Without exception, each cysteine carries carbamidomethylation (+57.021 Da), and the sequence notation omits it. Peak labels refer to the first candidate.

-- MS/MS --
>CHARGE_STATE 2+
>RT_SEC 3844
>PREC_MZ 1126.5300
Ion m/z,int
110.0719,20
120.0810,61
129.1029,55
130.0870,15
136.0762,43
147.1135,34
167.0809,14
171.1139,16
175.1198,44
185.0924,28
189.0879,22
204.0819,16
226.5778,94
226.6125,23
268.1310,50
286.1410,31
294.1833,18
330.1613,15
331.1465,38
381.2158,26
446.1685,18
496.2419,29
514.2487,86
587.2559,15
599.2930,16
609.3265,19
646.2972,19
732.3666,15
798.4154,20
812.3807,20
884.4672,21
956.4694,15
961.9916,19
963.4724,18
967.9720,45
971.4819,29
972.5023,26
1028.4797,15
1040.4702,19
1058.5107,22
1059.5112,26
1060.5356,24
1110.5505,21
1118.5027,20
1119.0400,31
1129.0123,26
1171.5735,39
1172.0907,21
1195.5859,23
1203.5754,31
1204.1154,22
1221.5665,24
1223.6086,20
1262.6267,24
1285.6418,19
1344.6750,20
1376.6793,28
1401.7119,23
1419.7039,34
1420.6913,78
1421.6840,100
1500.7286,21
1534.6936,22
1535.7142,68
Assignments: [(120.08, "immonium F"), (129.10, "y1-H2O"), (130.09, "y1-NH3"), (136.08, "immonium Y"), (147.11, "y1"), (189.09, "b2"), (268.13, "internal PST-H2O"), (286.14, "internal PST"), (294.18, "y2"), (381.22, "y3"), (496.24, "y4"), (587.26, "b6-H2O"), (609.33, "y5"), (884.47, "y7"), (971.48, "y8"), (1058.51, "y9"), (1059.51, "y9 isotope"), (1203.58, "y10-H2O"), (1221.57, "y10"), (1419.70, "y12"), (1534.69, "y13")]
Leading candidate: TSMPSTIDPTYSSFQIDSFK [fairly high]
PTMs: none
Formula: C100H150N22O35S
Theoretical neutral mass: 2251.0355 Da
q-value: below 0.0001
Measured neutral mass: 2251.045 Da
Order not fixed by the main ion series: T1-S2, M3-I7, P9-T10, F14-Q15

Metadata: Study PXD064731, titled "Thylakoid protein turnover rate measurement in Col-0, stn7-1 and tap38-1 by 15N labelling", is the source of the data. The sample material stems from Arabidopsis thaliana. Sample details: strain: Col-0; genotype: wild type; treatment: 15N metabolic labelling. Proteolysis was carried out with trypsin. Which instrument and fragmentation? Orbitrap Exploris 240 and HCD.